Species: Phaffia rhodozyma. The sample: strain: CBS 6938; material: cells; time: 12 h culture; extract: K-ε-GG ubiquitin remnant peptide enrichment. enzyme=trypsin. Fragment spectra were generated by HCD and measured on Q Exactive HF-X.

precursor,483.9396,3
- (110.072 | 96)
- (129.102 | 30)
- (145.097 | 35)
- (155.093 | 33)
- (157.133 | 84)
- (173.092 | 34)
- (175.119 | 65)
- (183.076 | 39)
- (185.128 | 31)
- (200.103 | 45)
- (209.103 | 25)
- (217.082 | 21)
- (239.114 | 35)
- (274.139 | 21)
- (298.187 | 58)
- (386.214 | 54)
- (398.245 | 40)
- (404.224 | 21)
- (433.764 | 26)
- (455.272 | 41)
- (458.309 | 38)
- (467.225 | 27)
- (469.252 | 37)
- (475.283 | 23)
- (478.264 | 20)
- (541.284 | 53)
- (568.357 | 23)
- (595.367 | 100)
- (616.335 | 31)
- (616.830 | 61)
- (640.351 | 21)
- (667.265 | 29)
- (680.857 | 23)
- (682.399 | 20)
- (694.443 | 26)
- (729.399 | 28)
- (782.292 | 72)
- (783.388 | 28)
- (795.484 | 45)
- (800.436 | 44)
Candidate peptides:
1) RLANINQVHTQR, 99%
PTMs: none
Molecular formula: C60H104N24O18
Monoisotopic mass: 1448.7960 Da
Share of listed intensity explained: 26%
Bonds covered: 7 of 11
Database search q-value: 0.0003
Organism: Phaffia rhodozyma
Neutral mass: 1448.797 Da
Stretches of unproven order: R1-N4, T10-Q11
Identified fragments: 110.072 imm H; 175.119 y1; 386.214 y3-H2O; 404.224 y3; 455.272 b4; 478.264 precursor-NH3+++; 541.284 y4; 568.357 b5; 640.351 y5; 682.399 b6
Another precursor seems to contribute: TATVHAVIR, 2+, precursor 484.29. Ions: 173.092 b2; 274.139 b3; 458.309 y4; 595.367 y5; 795.484 y7